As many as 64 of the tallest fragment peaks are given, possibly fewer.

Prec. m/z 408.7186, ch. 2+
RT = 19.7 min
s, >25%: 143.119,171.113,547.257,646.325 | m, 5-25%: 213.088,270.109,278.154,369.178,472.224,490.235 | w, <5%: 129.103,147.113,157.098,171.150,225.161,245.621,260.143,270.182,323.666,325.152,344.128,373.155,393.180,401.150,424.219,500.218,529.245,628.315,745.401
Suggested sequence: AVVGPDMK [0.99]
Modified residues: none | Elemental formula: C35H61N9O11S | Calculated mass: 815.4211 Da | Precursor mass error: +1.9 ppm | Bond coverage: 7 of 7 | Species: Homo sapiens | Residues the ladder does not order: none
Peaks accounted for:
129.10 → y1-H2O
143.12 → a2
147.11 → y1
157.10 → internal-VG
171.11 → b2
213.09 → internal-PD
245.62 → y4^2
260.14 → y2-H2O
270.11 → internal-GPD
270.18 → b3
278.15 → y2
323.67 → y6^2
344.13 → internal-PDM
369.18 → internal-VGPD
393.18 → y3
401.15 → internal-GPDM
472.22 → y4-H2O
490.24 → y4
529.25 → y5-H2O
547.26 → y5
628.32 → y6-H2O
646.33 → y6
745.40 → y7

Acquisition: The sample under study is from Homo sapiens. The technique used to fragment the peptides was HCD.